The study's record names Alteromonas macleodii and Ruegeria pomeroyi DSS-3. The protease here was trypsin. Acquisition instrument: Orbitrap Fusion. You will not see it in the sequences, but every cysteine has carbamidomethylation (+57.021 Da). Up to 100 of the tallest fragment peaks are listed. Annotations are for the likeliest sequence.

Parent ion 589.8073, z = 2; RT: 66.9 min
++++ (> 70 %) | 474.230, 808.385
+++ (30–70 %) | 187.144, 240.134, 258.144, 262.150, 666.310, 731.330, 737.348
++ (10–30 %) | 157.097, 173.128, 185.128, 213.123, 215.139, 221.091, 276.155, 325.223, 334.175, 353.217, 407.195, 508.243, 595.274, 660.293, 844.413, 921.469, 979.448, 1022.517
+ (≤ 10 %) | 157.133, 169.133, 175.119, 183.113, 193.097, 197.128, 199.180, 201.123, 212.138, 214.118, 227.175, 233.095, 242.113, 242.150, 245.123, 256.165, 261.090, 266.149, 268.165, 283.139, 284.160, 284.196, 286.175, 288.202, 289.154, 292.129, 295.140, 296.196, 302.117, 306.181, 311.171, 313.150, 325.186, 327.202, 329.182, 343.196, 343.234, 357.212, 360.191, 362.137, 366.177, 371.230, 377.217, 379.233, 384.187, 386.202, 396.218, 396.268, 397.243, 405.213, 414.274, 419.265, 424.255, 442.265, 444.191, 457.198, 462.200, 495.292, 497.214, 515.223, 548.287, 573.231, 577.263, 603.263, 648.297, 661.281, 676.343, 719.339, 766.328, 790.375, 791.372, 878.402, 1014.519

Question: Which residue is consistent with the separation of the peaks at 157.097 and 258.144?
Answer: They sit 101.047 apart, and that matches threonine (T) (residue mass 101.048).

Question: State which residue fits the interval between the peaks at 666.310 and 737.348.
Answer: The distance between the peaks is 71.038, which fits the residue mass of alanine (A), 71.037.

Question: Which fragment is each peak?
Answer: 276.16 is y2; 407.20 is y3; 508.24 is y4; 595.27 is y5; 666.31 is y6; 737.35 is y7; 808.39 is y8; 921.47 is y9; 1022.52 is y10; 157.10 is b2; 258.14 is b3; 371.23 is b4; 442.27 is b5; 577.26 is y5-H2O; 648.30 is y6-H2O; 719.34 is y7-H2O; 790.38 is y8-H2O; 240.13 is b3-H2O; 353.22 is b4-H2O; 424.26 is b5-H2O; 495.29 is b6-H2O; 343.23 is a4; 157.13 is int. LA-CO; 173.13 is int. VT-CO; 183.11 is int. VT-H2O; 185.13 is int. LA; 187.14 is int. TL-CO; 197.13 is int. TL-H2O; 201.12 is int. VT; 214.12 is int. AAA; 215.14 is int. TL; 233.10 is int. TM; 256.17 is int. LAA; 261.09 is int. ME; 268.17 is int. TLA-H2O; 286.18 is int. TLA; 327.20 is int. LAAA; 357.21 is int. TLAA; 362.14 is int. TME

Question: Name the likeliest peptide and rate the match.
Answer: GVTLAAASTMEK
Probability correct: 0.99
Probably mixed in: YGIIAADPDSR (2+), giving 175.12 is y1; 221.09 is b2; 262.15 is y2; 334.18 is b3; 474.23 is y4; 660.29 is y6; 731.33 is y7; 844.41 is y8; 1014.52 is y10